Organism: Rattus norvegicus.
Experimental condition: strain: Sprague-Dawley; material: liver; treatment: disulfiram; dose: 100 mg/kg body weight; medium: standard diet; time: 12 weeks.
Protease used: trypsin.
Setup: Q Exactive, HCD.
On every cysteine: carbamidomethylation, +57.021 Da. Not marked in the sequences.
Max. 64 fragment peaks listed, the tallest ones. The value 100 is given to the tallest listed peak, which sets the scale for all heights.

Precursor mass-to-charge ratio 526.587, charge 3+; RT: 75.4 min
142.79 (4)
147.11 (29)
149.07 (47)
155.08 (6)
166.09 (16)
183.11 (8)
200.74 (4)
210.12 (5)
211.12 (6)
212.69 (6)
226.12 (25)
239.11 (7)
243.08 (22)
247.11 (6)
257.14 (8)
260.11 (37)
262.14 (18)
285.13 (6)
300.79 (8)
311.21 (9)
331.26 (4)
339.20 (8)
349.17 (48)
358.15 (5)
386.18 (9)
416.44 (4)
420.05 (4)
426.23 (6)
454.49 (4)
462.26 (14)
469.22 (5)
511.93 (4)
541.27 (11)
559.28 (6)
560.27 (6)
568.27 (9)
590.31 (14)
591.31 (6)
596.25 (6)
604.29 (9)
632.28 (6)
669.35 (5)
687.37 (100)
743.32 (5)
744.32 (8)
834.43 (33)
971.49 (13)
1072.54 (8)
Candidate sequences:
  MQVM[Oxidation]THFPGAISDK (99%)
Elemental formula: C68H108N18O21S2
Matched intensity: 70%
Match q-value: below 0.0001
Observed mass: 1576.739 Da
Order not fixed by the main ion series: M1-Q2, V3-M4, G9-A10
Peaks accounted for: 687.37 (y7), 349.17 (y3), 260.11 (b2), 834.43 (y8), 147.11 (y1), 226.12 (internal PGA), 243.08 (b2-NH3), 262.14 (y2), 166.09 (y3-H2O++), 462.26 (y4), 590.31 (y6), 971.49 (y9), 386.18 (internal THF), 744.32 (b6), 257.14 (internal HF-CO), 339.20 (internal PGAI), 1072.54 (y10), 239.11 (internal TH), 247.11 (internal VM[Oxidation]), 426.23 (internal PGAIS), 155.08 (internal PG), 211.12 (internal TH-CO), 285.13 (internal HF)